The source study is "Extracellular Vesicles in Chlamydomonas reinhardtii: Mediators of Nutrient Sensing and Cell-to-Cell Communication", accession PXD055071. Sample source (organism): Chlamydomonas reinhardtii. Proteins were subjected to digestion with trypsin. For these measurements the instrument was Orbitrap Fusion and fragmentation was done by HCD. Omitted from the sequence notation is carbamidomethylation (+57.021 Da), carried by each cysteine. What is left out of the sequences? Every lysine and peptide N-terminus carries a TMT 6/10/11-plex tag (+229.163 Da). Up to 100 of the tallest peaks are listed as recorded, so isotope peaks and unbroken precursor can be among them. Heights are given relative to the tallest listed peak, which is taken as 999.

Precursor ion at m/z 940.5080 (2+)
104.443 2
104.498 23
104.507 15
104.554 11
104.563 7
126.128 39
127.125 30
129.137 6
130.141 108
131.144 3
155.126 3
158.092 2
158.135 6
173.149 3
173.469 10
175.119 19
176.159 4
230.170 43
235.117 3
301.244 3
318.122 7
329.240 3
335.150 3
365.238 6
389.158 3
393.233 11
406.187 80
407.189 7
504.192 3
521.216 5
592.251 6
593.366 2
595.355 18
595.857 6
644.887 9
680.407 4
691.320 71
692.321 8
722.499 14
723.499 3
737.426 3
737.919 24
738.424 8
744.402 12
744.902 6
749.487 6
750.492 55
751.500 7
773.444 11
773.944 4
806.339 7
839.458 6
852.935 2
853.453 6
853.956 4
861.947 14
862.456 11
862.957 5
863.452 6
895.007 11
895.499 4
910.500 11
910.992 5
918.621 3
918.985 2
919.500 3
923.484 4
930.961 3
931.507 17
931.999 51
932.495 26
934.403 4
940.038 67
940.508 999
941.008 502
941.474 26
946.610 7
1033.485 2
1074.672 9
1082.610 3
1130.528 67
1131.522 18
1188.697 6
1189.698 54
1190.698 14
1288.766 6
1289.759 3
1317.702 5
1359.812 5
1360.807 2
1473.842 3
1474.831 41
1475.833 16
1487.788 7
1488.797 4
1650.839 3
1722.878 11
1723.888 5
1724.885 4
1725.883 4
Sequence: YKPVQDVADACR
Probability: 0.99
Molecular formula: C76[13C]8H136N20[15N]2O24S
Monoisotopic mass: 1879.0028 Da
Intensity explained: 88%
Bonds covered: 10 of 11
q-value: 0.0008
Observed mass: 1879.001 Da
Order not shown by the fragments: P3-V4
Assigned peaks:
940.508  precursor²⁺
941.008  precursor²⁺ iso1
130.141  reporter
406.187  y3
691.320  y6
1130.528  y10
750.492  b2
1189.698  b6
931.999  precursor-NH3²⁺
230.170  whole tag
1474.831  b9
126.128  reporter
127.125  reporter
932.495  precursor-NH3²⁺ iso1
737.919  b9²⁺
175.119  y1
595.355  b6²⁺
1131.522  y10 iso1
931.507  precursor-H2O²⁺
1475.833  b9 iso1
722.499  a2
1190.698  b6 iso1
744.402  y11²⁺
393.233  b1
773.444  b10²⁺
644.887  b7²⁺
1074.672  b5
692.321  y6 iso1
738.424  b9²⁺ iso1
806.339  y7
751.500  b2 iso1
318.122  y2-NH3
407.189  y3 iso1
946.610  b4
1487.788  y11
592.251  y5
853.453  b11²⁺
365.238  a1
1288.766  b7
129.137  reporter
595.857  b6²⁺ iso1
744.902  y11²⁺ iso1
1359.812  b8
521.216  y4
934.403  y8
1488.797  y11 iso1
680.407  b8²⁺
853.956  b11²⁺ iso1
773.944  b10²⁺ iso1
918.621  a4
723.499  a2 iso1
504.192  y4-NH3
335.150  y2
1289.759  b7 iso1
389.158  y3-NH3
131.144  reporter
158.092  y1-NH3
1360.807  b8 iso1